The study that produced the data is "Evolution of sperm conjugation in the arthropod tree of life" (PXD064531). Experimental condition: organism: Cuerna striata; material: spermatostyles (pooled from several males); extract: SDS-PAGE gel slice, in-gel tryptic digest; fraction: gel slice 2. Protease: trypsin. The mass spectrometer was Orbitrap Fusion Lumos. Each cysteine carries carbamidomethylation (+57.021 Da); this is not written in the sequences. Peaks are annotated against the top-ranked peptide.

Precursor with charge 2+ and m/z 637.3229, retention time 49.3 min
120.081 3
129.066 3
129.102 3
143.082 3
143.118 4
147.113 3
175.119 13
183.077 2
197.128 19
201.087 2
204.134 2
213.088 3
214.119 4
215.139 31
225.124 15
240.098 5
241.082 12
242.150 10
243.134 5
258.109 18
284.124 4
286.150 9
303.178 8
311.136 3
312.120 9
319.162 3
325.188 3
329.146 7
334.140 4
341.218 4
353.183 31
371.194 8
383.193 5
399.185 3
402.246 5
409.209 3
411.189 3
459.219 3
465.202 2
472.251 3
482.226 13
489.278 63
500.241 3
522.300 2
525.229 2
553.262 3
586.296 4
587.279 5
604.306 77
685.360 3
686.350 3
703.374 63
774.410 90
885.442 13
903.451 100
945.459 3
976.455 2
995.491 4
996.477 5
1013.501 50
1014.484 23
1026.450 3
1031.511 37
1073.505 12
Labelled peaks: {"175.119": "y1 +R", "303.178": "y2 +Q", "402.246": "y3 +V", "489.278": "y4 +S", "604.306": "y5 +D", "703.374": "y6 +V", "774.410": "y7 +A", "903.451": "y8 +E", "1031.511": "y9 +Q", "243.134": "b2 +EL", "371.194": "b3 +Q", "286.150": "y2-NH3", "472.251": "y4-NH3", "586.296": "y5-H2O", "587.279": "y5-NH3", "685.360": "y6-H2O", "686.350": "y6-NH3", "885.442": "y8-H2O", "1013.501": "y9-H2O", "1014.484": "y9-NH3", "225.124": "b2-H2O", "353.183": "b3-H2O", "482.226": "b4-H2O", "553.262": "b5-H2O", "215.139": "a2", "183.077": "int(EA-H2O)", "201.087": "int(EA)", "240.098": "int(QE-H2O)", "242.150": "int(LQ)", "258.109": "int(QE)", "311.136": "int(QEA-H2O)", "329.146": "int(QEA)"}
Proposed sequence: ELQEAVDSVQR
Match probability: 0.99
Mods: none
Calculated monoisotopic mass: 1272.6310 Da
Precursor mass error: +0.2 ppm
Matched intensity: 84%
Cleavages seen: 9 of 10
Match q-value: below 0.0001
Measured neutral mass: 1272.631 Da
Order not fixed by the main ion series: E1-L2